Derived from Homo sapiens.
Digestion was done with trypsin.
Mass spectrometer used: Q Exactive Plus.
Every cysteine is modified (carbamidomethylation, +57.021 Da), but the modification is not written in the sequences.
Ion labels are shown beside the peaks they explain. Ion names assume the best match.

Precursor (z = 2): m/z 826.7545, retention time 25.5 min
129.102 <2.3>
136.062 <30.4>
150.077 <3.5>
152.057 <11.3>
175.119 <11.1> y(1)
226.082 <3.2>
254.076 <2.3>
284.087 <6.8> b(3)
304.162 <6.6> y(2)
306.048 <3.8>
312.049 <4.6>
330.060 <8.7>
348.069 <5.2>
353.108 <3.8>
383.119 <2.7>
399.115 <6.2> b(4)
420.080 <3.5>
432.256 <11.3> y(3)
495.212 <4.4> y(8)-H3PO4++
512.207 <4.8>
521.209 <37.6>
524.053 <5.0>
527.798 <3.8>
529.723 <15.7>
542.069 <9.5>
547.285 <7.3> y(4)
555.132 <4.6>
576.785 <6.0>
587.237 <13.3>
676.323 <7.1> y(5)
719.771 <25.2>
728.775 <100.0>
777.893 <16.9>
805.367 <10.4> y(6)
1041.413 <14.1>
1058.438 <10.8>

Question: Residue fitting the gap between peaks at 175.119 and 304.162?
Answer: Peak-to-peak difference 129.043; matches glutamate (E), residue mass 129.043.

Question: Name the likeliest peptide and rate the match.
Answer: [Gln->pyro-Glu]-QGDDS[Phospho]S[Phospho]DEEDKER (99%)

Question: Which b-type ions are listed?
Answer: b3 and b4.